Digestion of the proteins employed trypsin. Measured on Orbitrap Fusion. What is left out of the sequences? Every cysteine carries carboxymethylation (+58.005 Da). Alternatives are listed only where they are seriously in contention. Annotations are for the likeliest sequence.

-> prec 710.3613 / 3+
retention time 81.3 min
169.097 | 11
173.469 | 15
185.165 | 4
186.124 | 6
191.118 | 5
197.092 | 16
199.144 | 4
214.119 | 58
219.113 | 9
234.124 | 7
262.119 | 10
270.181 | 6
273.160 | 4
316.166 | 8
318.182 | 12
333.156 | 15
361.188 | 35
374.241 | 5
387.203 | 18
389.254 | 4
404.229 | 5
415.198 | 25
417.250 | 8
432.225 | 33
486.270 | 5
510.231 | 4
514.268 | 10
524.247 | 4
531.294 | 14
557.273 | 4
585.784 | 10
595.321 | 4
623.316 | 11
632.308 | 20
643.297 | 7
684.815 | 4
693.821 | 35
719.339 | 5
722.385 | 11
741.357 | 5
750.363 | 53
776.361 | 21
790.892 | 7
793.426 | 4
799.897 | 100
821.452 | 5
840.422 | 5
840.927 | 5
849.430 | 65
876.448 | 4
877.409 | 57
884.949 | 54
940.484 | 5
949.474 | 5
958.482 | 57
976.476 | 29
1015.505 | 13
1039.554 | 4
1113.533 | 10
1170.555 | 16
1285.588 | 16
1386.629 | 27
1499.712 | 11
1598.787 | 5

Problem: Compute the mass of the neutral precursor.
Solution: It is 2128.062 Da, since (m/z − 1.00728) × 3 gives that value.

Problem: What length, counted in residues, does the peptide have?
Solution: A total of 21 residues.

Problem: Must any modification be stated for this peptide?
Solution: No, there is none to report.

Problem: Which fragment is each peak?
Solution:
y16++ 799.897
y17++ 849.430
b2 214.119
y19++ 958.482
y9 877.409
y18++ 884.949
y15++ 750.363
b3 361.188
y14++ 693.821
b4 432.225
y10 976.476
y14 1386.629
b4-NH3 415.198
y8 776.361
y6 632.308
b2-NH3 197.092
y12 1170.555
y13 1285.588
internal-NFA 333.156
b5 531.294
y20++ 1015.505
internal-FAV 318.182
y15 1499.712
internal-NF 262.119
b5-NH3 514.268
y12++ 585.784
y11 1113.533
internal-FA 219.113
internal-FAVV 417.250
y16-H2O++ 790.892
internal-NF-CO 234.124
y13++ 643.297
a2 186.124
internal-AVV 270.181
y15-H2O++ 741.357
y19-H2O++ 949.474
internal-FA-CO 191.118
y17-H2O++ M+1 840.927
a4 404.229
y7 719.339
y16 1598.787
y4 374.241
y17-H2O++ 840.422
y11++ 557.273
internal-VV 199.144
y14-H2O++ 684.815

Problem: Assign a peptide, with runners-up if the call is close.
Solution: VNFAVVITDGHVTGSPCGGIK - 0.99

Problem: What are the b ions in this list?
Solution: b2, b3, b4 and b5.

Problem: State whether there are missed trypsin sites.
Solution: Missed cleavages: none.